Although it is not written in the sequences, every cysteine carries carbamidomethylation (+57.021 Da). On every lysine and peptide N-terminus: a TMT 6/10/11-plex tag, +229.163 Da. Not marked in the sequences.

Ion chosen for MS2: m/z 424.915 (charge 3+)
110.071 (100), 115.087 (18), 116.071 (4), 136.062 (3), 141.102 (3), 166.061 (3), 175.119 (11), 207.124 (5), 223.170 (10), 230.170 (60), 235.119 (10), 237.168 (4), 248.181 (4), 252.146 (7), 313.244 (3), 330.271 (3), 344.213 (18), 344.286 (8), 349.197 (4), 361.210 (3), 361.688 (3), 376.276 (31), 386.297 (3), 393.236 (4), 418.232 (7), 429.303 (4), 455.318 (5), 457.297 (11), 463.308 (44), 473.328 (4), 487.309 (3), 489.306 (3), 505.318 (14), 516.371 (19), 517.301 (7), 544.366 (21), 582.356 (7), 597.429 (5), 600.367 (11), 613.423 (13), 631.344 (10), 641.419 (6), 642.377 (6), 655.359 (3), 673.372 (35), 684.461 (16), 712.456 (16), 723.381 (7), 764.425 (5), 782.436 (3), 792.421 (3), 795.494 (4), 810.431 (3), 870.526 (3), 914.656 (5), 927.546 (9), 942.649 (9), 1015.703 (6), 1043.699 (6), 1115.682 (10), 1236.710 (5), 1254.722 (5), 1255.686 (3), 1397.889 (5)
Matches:
- NLTDHSK (0.95)
Calculated monoisotopic mass: 1271.7239 Da
Intensity explained: 50%
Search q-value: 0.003
Protein match: Histone-lysine N-methyltransferase SETD2 (SETD2, Q9BYW2)
Location: 840-846
Measured neutral mass: 1271.723 Da
Identified fragments: 376.28: y1, 463.31: y2, 600.37: y3, 344.21: b1, 457.30: b2, 673.37: b4, 810.43: b5, 582.36: y3-18, 349.20: y4-18(2+), 655.36: b4-18, 792.42: b5-18, 429.30: a2, 782.44: a5, 110.07: H immonium, 230.17: tag ion

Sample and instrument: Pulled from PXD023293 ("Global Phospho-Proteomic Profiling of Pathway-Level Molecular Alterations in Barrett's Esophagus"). The biological material was derived from Homo sapiens. The sample: material: esophageal biopsy; multiplexed: Barrett's esophagus, paired adjacent normal and non-Barrett's control biopsies. Proteolytic enzyme: trypsin. The mass spectrometer was Q Exactive HF-X. Fragment m/z values are singly charged equivalents where a charge could be assigned, and as recorded otherwise.